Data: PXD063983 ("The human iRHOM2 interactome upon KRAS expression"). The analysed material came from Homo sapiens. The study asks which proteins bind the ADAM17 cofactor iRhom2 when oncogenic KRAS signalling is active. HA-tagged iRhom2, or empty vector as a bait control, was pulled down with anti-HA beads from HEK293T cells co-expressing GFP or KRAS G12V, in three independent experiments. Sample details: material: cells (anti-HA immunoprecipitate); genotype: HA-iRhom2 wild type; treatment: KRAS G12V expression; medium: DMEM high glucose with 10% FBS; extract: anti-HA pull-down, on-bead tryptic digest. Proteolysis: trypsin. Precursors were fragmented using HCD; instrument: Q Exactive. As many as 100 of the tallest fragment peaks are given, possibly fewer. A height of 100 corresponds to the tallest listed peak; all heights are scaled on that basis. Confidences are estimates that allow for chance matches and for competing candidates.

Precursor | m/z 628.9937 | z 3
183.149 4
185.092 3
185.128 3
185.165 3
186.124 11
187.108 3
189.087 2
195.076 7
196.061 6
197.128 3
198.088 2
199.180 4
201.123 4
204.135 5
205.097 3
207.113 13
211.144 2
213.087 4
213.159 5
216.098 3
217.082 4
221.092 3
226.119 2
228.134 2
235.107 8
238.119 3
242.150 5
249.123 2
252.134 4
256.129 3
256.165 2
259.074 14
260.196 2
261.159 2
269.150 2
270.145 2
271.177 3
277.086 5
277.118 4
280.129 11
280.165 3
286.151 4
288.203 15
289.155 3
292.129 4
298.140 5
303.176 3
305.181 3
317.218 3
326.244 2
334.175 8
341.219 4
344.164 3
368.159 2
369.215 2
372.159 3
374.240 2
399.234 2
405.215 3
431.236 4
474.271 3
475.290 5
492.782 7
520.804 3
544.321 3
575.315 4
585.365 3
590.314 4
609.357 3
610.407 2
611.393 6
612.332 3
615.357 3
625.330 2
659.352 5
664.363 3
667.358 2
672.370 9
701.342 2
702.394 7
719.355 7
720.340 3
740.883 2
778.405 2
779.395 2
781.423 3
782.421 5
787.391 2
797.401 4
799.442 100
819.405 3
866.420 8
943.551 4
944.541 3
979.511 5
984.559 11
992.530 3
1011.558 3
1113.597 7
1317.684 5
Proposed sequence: GIYAYGFEK[+57.0215]PSAIQQR
Posterior probability: 0.90
Mods: carbamidomethylation on K9
Elemental formula: C86H129N23O25
Theoretical neutral mass: 1883.9530 Da
Error: +3.3 ppm
Bond coverage: 11 of 15
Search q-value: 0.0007
Precursor neutral mass: 1883.959 Da
Order not shown by the fragments: G1-Y3, G6-F7, Q15-R16
Interpreted peaks: y7 (799.442) | y8 (984.559) | b3 (334.175) | y6 (702.394) | y9 (1113.597) | b13-NH3 2+ (719.355) | y8 2+ (492.782) | y7-NH3 (782.421) | y11 2+ (659.352) | y11 (1317.684) | AYG internal (292.129) | y2-NH3 (286.151) | y3 (431.236) | PSA internal (256.129) | y7-H2O (781.423) | y2 (303.176) | y4 (544.321) | y5 (615.357) | PSA-H2O internal (238.119) | b4 (405.215) | PSAI internal (369.215) | y12 2+ (740.883) | YGF internal (368.159) | PSAIQQ internal (625.330)